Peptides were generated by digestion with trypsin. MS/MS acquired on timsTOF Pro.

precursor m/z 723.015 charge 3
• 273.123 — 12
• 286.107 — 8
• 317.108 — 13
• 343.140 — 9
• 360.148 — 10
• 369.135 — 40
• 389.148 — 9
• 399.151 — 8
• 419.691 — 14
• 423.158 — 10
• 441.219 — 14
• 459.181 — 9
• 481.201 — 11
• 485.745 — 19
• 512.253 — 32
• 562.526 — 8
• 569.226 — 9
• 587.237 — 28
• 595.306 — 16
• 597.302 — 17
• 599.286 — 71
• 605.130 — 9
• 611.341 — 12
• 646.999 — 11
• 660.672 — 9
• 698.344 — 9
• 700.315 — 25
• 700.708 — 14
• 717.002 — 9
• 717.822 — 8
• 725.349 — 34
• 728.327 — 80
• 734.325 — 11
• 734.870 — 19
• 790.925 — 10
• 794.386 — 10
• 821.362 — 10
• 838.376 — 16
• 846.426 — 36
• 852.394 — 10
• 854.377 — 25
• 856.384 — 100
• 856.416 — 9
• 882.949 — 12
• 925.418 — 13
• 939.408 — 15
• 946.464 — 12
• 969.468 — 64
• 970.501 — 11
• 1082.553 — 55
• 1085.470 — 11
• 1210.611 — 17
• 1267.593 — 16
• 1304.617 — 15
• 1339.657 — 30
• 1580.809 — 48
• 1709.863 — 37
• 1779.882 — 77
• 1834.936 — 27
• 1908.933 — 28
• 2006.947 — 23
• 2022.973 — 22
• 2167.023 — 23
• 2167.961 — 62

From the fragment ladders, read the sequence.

The precursor sits at m/z 723.015 with charge 3+, so the neutral mass is 2166.023 Da.

Reading from the C-terminal end, the y series starts at water plus a proton (19.018):
y? 441.219: +422.201 = an open gap
y? 512.253: +71.034 = A
y? 599.286: +87.033 = S
y? 728.327: +129.041 = E
y? 856.384: +128.057 = Q
y? 969.468: +113.084 = L/I
y? 1082.553: +113.085 = L/I
y? 1210.611: +128.058 = Q
y? 1339.657: +129.046 = E
y? 1580.809: +241.152 = a gap that fits L/I + Q (order open)
y? 2022.973: +442.164 = an open gap
Subtract the last y ion from the whole peptide (MH+): 144.06 = a gap that fits G + S (order open)

b series (read from the N-terminus; start 1.007, a proton):
b? 317.108: +316.101 = an open gap
b? 459.181: +142.073 = maybe A + A
b? 587.237: +128.056 = Q
b? 700.315: +113.078 = L/I
b? 1085.470: +385.155 = an open gap

Across the two ladders, b 317.108 to the complement of y 2022.973: 172.04 = a gap that fits D + G (order open)
Across the two ladders, b 700.315 to the complement of y 1339.657: 128.07 = Q

Result: (144.06 Da)(172.04 Da)(142.073 Da)QLQEQLLQESA(422.201 Da), incomplete where a mass is shown. Mass does not tell L from I, so L stands for either.

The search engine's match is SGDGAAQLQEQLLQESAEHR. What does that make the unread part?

144.06 = SG (calculated 144.053)
172.04 = DG (calculated 172.048)
142.073 = AA (calculated 142.074)
422.201 = EHR (calculated 422.203)
The whole peptide comes to 2166.030 Da, against 2166.023 measured.

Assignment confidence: 99%
What each peak is: y3 (441.219), y4 (512.253), y5 (599.286), y6 (728.327), y7 (856.384), y8 (969.468), y9 (1082.553), y10 (1210.611), y11 (1339.657), y13 (1580.809), y15 (1779.882), y18 (2022.973), b4 (317.108), b6 (459.181), b7 (587.237), b8 (700.315), b11 (1085.470), y7-H2O (838.376), y7-H2O++ (419.691), y10-NH3++ (597.302), y12-H2O++ (725.349), y14-NH3++ (846.426), b7-H2O (569.226), b10-H2O (939.408), prec-H2O+++ (717.002), prec (2167.023)